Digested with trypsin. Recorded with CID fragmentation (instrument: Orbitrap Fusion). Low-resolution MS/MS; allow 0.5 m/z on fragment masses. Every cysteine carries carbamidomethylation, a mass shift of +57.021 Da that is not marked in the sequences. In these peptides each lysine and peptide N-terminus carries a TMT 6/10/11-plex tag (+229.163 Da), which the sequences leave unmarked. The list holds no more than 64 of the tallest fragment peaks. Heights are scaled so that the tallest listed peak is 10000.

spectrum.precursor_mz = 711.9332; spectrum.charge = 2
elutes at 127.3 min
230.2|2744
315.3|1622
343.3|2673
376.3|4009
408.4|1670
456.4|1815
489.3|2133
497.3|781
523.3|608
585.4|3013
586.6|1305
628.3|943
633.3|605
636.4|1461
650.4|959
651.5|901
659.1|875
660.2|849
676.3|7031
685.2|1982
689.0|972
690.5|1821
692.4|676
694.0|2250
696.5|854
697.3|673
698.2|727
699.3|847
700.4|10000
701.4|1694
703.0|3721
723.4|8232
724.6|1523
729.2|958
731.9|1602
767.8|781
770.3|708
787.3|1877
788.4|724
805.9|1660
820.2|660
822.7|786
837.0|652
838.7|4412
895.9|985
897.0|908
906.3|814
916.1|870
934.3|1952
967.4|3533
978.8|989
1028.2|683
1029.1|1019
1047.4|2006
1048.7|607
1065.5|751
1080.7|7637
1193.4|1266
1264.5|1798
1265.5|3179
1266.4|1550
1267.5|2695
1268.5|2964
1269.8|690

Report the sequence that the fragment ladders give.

The precursor, m/z 711.9332 with charge state 2+, has neutral mass 1421.852 Da.

The y series goes from the C-terminus, and its starting value is water plus a proton (19.018):
y1 376.3: +357.3 = K(+229.16)
y2 489.3: +113.0 = L/I
y3 636.4: +147.1 = F
y4 723.4: +87.0 = S
y5 838.7: +115.3 = D
y6 967.4: +128.7 = E
y7 1080.7: +113.3 = L/I
Interval from the last y ion to the full peptide (MH+): 342.2 = L/I with the terminal +229.16

Reading from the N-terminal end, the b series starts at a proton (1.007):
b1 343.3: +342.3 = L/I with the terminal +229.16
b2 456.4: +113.1 = L/I
b3 585.4: +129.0 = E
b4 700.4: +115.0 = D
b5 787.3: +86.9 = S
b6 934.3: +147.0 = F
What is left from the last b ion to MH+ less water: 470.5 = a gap consistent with K(+229.16) + L/I

The matching sequence is ILEDSFLK, which has a calculated mass of 1421.854 Da. These steps cannot tell L from I.

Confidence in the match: near certain
Annotation: 376.3 = y1, 489.3 = y2, 636.4 = y3, 723.4 = y4, 838.7 = y5, 967.4 = y6, 1080.7 = y7, 343.3 = b1, 456.4 = b2, 585.4 = b3, 700.4 = b4, 787.3 = b5, 934.3 = b6, 770.3 = b5-NH3, 315.3 = a1, 703.0 = precursor-H2O^2, 586.6 = b3 isotope, 701.4 = b4 isotope, 788.4 = b5 isotope